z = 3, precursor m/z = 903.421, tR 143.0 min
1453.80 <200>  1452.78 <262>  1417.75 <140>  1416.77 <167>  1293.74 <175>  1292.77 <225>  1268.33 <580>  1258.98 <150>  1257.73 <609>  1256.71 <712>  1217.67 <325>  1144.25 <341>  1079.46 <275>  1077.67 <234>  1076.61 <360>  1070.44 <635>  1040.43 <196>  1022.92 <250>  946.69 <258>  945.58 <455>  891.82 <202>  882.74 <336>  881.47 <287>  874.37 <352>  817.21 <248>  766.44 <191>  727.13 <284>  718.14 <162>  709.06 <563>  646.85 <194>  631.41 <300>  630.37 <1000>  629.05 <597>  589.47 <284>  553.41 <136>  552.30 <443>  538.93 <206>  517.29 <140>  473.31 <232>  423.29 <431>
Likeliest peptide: (tmt)-GTEIPFAMTDC(cam)PDYDTLEFTR (0.99)
PTMs: a TMT 6/10/11-plex tag on the N-terminus and carbamidomethylation on C11
Formula: C116[13C]4H179N26[15N]O40S2
Bonds covered: 12 of 20
Protein match: DNA helicase (PAPYR_5678, A0ABQ8ULA4)
Order taken from the database: G1-E3, P5-A7, P12-Y14, F19-R21
Interpreted peaks:
mz,ion
423.29,y3
473.31,b7²⁺
517.29,b3
538.93,b8²⁺
552.30,y4
553.41,y4 M+1
589.47,b9²⁺
629.05,y10²⁺
630.37,b4
631.41,b4 M+1
646.85,b10²⁺
709.06,y11²⁺
718.14,b11-H2O²⁺
727.13,b11²⁺
766.44,y6
817.21,y13²⁺
881.47,y7
882.74,y14²⁺
945.58,b7
946.69,b7 M+1
1022.92,b16²⁺
1040.43,y17²⁺
1076.61,b8
1077.67,b8 M+1
1079.46,b17²⁺
1256.71,y10
1257.73,y10 M+1
1292.77,b10
1293.74,b10 M+1
1416.77,y11
1417.75,y11 M+1
1452.78,b11
1453.80,b11 M+1

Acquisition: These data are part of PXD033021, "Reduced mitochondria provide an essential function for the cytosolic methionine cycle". Species sampled: Paratrimastix pyriformis. Conditions of this sample: material: cells; tmt channels: differential centrifugation subcellular fractions (LOPIT). Digest: trypsin. Which instrument and fragmentation? Orbitrap Fusion and CID. Expect fragment mass errors of up to 0.5 m/z.